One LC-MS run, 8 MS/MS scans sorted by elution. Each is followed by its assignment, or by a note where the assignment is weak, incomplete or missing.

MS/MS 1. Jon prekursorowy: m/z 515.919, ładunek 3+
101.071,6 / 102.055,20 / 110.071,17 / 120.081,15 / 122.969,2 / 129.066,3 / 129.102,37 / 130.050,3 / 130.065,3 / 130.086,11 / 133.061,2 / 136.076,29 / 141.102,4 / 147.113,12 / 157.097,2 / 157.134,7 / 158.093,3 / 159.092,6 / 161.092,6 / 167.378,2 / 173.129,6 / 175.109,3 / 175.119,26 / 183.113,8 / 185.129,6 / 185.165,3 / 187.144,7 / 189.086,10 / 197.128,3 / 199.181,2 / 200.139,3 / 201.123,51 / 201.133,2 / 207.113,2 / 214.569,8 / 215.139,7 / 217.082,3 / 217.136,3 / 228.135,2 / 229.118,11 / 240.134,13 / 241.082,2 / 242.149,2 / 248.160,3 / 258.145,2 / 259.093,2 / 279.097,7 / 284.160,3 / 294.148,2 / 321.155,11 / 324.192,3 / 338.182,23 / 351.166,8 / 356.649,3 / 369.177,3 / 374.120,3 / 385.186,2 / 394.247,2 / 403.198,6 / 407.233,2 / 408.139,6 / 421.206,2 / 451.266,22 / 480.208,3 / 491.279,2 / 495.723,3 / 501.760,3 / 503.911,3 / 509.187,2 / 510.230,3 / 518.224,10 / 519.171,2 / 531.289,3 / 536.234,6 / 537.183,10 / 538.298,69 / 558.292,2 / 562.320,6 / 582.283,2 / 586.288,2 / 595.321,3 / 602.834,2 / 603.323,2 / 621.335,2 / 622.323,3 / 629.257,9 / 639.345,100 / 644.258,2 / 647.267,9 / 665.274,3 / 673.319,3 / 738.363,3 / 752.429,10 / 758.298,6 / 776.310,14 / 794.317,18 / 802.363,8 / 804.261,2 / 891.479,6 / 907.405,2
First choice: EKYDEEITSLYR (confidence 0.99)
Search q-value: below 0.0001
Identified fragments: 175.12 -> y1, 338.18 -> y2, 451.27 -> y3, 538.30 -> y4, 639.35 -> y5, 752.43 -> y6, 258.15 -> b2, 421.21 -> b3, 536.23 -> b4, 665.27 -> b5, 794.32 -> b6, 907.41 -> b7, 158.09 -> y1-NH3, 321.16 -> y2-NH3, 621.34 -> y5-H2O, 622.32 -> y5-NH3, 240.13 -> b2-H2O, 403.20 -> b3-H2O, 518.22 -> b4-H2O, 647.27 -> b5-H2O, 776.31 -> b6-H2O, 495.72 -> b8-H2O(2+), 102.06 -> a1, 161.09 -> internal TS-CO, 173.13 -> internal SL-CO, 183.11 -> internal SL-H2O, 187.14 -> internal IT-CO, 189.09 -> internal TS, 197.13 -> internal IT-H2O, 201.12 -> internal SL, 215.14 -> internal IT, 241.08 -> internal EE-H2O, 259.09 -> internal EE, 279.10 -> internal YD, 374.12 -> internal DEE, 408.14 -> internal YDE, 537.18 -> internal YDEE, 136.08 -> imm Y

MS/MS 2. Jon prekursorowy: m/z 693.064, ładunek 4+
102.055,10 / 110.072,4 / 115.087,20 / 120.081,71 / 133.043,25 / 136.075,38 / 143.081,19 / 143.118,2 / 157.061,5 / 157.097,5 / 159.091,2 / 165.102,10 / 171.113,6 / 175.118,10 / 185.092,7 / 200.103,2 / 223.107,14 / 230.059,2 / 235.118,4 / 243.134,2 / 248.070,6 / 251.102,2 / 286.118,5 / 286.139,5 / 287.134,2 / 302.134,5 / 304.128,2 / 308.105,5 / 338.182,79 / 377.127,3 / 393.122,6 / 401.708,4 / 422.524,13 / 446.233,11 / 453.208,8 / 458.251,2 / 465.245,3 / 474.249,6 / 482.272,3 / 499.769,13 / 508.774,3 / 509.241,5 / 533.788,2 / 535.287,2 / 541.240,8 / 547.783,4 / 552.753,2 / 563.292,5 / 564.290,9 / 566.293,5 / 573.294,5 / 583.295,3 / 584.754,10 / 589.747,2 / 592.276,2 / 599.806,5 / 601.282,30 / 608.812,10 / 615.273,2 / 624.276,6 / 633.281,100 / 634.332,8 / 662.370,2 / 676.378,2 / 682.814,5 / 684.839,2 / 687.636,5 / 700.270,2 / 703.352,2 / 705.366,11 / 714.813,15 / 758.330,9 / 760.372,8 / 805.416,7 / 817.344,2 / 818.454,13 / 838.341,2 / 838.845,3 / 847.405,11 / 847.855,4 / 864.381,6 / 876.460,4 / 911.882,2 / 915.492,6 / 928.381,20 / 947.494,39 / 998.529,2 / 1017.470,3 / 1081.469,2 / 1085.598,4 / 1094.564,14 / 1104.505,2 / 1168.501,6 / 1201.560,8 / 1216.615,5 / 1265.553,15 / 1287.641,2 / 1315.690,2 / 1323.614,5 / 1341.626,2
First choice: AAGSPHLALEFC[+57.0215]SYPSSM[+15.9949]SGHIDYR (confidence 0.99)
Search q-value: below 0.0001
Identified fragments: 175.12 -> y1, 338.18 -> y2, 453.21 -> y3, 566.29 -> y4, 703.35 -> y5, 235.12 -> y5(3+), 760.37 -> y6, 847.41 -> y7, 1081.47 -> y9, 541.24 -> y9(2+), 1168.50 -> y10, 584.75 -> y10(2+), 1265.55 -> y11, 633.28 -> y11(2+), 422.52 -> y11(3+), 714.81 -> y12(2+), 758.33 -> y13(2+), 838.34 -> y14(2+), 911.88 -> y15(2+), 143.08 -> b2, 200.10 -> b3, 287.13 -> b4, 634.33 -> b7, 705.37 -> b8, 818.45 -> b9, 947.49 -> b10, 474.25 -> b10(2+), 1094.56 -> b11, 547.78 -> b11(2+), 1341.63 -> b13, 1017.47 -> y9-CH4SO, 509.24 -> y9-CH4SO(2+), 1104.51 -> y10-CH4SO, 552.75 -> y10-CH4SO(2+), 1201.56 -> y11-CH4SO, 601.28 -> y11-CH4SO(2+), 624.28 -> y11-H2O(2+), 682.81 -> y12-CH4SO(2+), 465.25 -> b10-H2O(2+), 1323.61 -> b13-H2O, 115.09 -> a2, 157.10 -> internal SP-CO, 185.09 -> internal SP, 223.11 -> internal SY-CO, 230.06 -> internal C[+57.0215]S-H2O, 243.13 -> internal LE, 248.07 -> internal C[+57.0215]S, 251.10 -> internal SY, 308.11 -> internal FC[+57.0215], 102.06 -> imm E, 110.07 -> imm H, 120.08 -> imm F, 133.04 -> imm C(cam), 136.08 -> imm Y, 838.85 -> y14(2+) M+1

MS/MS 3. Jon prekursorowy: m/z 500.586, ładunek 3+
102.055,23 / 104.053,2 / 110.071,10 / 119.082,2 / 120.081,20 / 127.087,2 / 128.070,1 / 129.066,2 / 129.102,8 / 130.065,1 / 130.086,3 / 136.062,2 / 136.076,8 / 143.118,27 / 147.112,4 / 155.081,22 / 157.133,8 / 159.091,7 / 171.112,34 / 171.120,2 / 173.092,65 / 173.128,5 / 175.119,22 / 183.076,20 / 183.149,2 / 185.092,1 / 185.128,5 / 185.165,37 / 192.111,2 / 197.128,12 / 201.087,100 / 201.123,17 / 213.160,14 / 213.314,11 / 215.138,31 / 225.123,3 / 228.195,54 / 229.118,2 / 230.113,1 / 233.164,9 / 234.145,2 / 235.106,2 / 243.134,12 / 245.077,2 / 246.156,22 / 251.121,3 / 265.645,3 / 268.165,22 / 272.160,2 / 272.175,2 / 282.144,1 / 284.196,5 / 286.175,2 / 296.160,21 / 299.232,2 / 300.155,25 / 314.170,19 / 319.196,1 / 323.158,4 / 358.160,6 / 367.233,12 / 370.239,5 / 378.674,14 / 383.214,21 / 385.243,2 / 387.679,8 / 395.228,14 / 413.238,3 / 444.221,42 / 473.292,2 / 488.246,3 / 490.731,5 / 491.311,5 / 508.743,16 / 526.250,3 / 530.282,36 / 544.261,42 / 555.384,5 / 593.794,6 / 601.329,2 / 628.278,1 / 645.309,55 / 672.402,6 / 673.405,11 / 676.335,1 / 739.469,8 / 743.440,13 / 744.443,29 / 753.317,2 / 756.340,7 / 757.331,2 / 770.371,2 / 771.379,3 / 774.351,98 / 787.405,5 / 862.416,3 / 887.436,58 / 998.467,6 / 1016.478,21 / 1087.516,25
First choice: EAIVAEIEDFHAR (confidence 0.99)
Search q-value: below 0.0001
Identified fragments: 175.12 -> y1, 246.16 -> y2, 383.21 -> y3, 192.11 -> y3(2+), 530.28 -> y4, 265.65 -> y4(2+), 645.31 -> y5, 323.16 -> y5(2+), 774.35 -> y6, 387.68 -> y6(2+), 887.44 -> y7, 444.22 -> y7(2+), 1016.48 -> y8, 508.74 -> y8(2+), 1087.52 -> y9, 544.26 -> y9(2+), 593.79 -> y10(2+), 201.09 -> b2, 314.17 -> b3, 413.24 -> b4, 628.28 -> y5-NH3, 756.34 -> y6-H2O, 757.33 -> y6-NH3, 378.67 -> y6-H2O(2+), 998.47 -> y8-H2O, 183.08 -> b2-H2O, 296.16 -> b3-H2O, 395.23 -> b4-H2O, 102.06 -> a1, 173.09 -> a2, 286.18 -> a3, 385.24 -> a4, 143.12 -> internal VA-CO, 157.13 -> internal AI-CO, 171.11 -> internal VA, 185.13 -> internal AI, 185.17 -> internal IV-CO, 213.16 -> internal IV, 215.14 -> internal EI-CO, 225.12 -> internal EI-H2O, 243.13 -> internal EI, 245.08 -> internal ED, 282.14 -> internal VAE-H2O, 284.20 -> internal AIV, 300.16 -> internal VAE, 358.16 -> internal IED, 110.07 -> imm H, 120.08 -> imm F

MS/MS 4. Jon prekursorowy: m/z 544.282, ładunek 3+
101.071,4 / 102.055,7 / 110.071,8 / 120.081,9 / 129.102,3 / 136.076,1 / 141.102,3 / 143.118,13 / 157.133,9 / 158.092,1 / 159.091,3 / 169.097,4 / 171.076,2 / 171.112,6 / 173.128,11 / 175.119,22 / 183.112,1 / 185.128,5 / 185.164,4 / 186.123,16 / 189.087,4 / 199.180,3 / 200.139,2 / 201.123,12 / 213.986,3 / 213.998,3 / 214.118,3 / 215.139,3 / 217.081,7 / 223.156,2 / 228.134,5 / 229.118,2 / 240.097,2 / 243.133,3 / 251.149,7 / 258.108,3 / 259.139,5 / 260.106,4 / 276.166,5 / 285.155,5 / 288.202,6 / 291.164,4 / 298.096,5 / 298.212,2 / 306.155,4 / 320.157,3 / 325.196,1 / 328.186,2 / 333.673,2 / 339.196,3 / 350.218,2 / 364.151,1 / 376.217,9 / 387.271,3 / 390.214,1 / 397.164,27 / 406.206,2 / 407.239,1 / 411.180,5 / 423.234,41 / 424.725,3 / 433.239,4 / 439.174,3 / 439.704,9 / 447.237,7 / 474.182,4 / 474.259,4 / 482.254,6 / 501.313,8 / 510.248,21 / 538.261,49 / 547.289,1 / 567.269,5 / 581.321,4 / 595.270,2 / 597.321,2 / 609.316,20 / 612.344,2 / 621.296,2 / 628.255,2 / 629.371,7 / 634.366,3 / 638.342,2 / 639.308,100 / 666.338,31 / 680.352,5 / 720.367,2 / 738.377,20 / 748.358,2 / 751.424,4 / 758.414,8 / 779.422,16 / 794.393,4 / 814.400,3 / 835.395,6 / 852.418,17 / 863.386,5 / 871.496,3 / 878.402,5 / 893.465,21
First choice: VC[+57.0215]HLVGINVTDFTR (confidence 0.99)
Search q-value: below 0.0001
Identified fragments: 175.12 -> y1, 276.17 -> y2, 423.23 -> y3, 538.26 -> y4, 639.31 -> y5, 320.16 -> y5(2+), 738.38 -> y6, 852.42 -> y7, 260.11 -> b2, 397.16 -> b3, 510.25 -> b4, 609.32 -> b5, 666.34 -> b6, 333.67 -> b6(2+), 779.42 -> b7, 390.21 -> b7(2+), 893.47 -> b8, 447.24 -> b8(2+), 547.29 -> b10(2+), 158.09 -> y1-NH3, 259.14 -> y2-NH3, 406.21 -> y3-NH3, 621.30 -> y5-H2O, 720.37 -> y6-H2O, 835.40 -> y7-NH3, 482.25 -> a4, 581.32 -> a5, 638.34 -> a6, 751.42 -> a7, 143.12 -> internal GI-CO, 171.11 -> internal GI, 173.13 -> internal VT-CO, 183.11 -> internal VT-H2O, 186.12 -> internal NV-CO, 189.09 -> internal TD-CO, 200.14 -> internal IN-CO, 201.12 -> internal VT, 214.12 -> internal NV, 217.08 -> internal TD, 223.16 -> internal HL-CO, 228.13 -> internal IN, 251.15 -> internal HL, 285.16 -> internal GIN, 298.10 -> internal C[+57.0215]H, 350.22 -> internal HLV, 364.15 -> internal TDF, 407.24 -> internal HLVG, 411.18 -> internal C[+57.0215]HL, 110.07 -> imm H, 120.08 -> imm F

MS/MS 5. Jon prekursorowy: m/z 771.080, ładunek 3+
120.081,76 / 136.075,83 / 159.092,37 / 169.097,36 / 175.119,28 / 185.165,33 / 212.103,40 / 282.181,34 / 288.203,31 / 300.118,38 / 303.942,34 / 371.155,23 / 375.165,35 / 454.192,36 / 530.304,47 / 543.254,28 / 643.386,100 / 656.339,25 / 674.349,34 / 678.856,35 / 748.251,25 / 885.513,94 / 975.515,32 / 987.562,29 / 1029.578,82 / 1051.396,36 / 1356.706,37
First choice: VSLPNYPAIPSDATLEIQNLR (confidence 0.90)
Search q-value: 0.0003
Identified fragments: 175.12 -> y1, 288.20 -> y2, 530.30 -> y4, 643.39 -> y5, 885.51 -> y7, 1356.71 -> y12, 678.86 -> y12(2+), 674.35 -> b6, 169.10 -> b2-H2O, 282.18 -> b3-H2O, 656.34 -> b6-H2O, 212.10 -> internal PN, 300.12 -> internal PSD, 371.16 -> internal PSDA, 375.17 -> internal PNY, 543.25 -> internal PNYPA, 136.08 -> imm Y

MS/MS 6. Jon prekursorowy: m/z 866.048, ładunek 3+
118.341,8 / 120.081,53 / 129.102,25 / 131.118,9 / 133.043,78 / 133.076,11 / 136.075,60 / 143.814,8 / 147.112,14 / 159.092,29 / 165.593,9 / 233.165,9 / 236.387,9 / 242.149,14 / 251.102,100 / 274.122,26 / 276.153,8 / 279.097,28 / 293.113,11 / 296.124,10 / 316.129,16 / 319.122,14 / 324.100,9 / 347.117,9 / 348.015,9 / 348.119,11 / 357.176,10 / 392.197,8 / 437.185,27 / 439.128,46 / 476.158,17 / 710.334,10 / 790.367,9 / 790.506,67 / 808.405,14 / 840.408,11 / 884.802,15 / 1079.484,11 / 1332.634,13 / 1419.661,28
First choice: DYC[+57.0215]WEYFLSSNTLQM[+15.9949]LHNMK (confidence 0.90)
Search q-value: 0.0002
Identified fragments: 147.11 -> y1, 392.20 -> y3, 1332.63 -> y11, 1419.66 -> y12, 710.33 -> y12(2+), 840.41 -> y14(2+), 279.10 -> b2, 439.13 -> b3, 129.10 -> y1-H2O, 251.10 -> a2, 242.15 -> internal LQ, 293.11 -> internal EY, 316.13 -> internal WE, 319.12 -> internal C[+57.0215]W-CO, 324.10 -> internal YC[+57.0215], 347.12 -> internal C[+57.0215]W, 476.16 -> internal C[+57.0215]WE, 120.08 -> imm F, 133.04 -> imm C(cam), 136.08 -> imm Y, 159.09 -> imm W

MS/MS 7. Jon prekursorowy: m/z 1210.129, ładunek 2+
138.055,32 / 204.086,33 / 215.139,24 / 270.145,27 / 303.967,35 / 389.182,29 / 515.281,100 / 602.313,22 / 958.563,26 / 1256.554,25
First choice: LTQATSETKSLNRSLQQTQER (confidence 0.60) or something unlisted (confidence 0.40)
Identified fragments: 215.14 -> b2, 515.28 -> b5, 602.31 -> b6

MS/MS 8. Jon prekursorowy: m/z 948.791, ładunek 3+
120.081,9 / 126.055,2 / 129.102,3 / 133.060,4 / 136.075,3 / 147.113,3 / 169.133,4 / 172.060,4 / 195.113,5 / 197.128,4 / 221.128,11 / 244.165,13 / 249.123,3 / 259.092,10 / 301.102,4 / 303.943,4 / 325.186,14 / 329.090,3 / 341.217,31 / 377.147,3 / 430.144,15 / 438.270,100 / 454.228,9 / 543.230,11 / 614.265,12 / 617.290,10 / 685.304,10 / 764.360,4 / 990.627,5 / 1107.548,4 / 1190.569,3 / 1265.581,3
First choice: TFPVQEYFLEDC[+57.0215]IQM[+15.9949]TQFIPPPK (confidence 0.60) or something unlisted (confidence 0.40)
Identified fragments: 147.11 -> y1, 244.17 -> y2, 341.22 -> y3, 438.27 -> y4, 249.12 -> b2, 129.10 -> y1-H2O, 1107.55 -> b9-H2O, 221.13 -> a2, 169.13 -> internal PV-CO, 195.11 -> internal PP, 197.13 -> internal PV, 325.19 -> internal PVQ, 377.15 -> internal QM[+15.9949]T, 454.23 -> internal PVQE, 617.29 -> internal PVQEY, 764.36 -> internal PVQEYF, 120.08 -> imm F, 136.08 -> imm Y

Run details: This sample is of Mus musculus origin. The study aims to find brain RNA-binding proteins that prefer m6A-modified RNA. Biotinylated RNA baits from a known m6A site in the Dlg4 (PSD-95) mRNA 3'-UTR, carrying m6A or unmodified A, were used for pulldowns from mouse brain lysate. Enrichment was compared against the A-RNA and no-RNA pulldowns. Sample details: material: brain lysate; extract: RNA pulldown eluate (biotin elution). The digest was prepared with trypsin. Mass spectrometer: Q Exactive HF.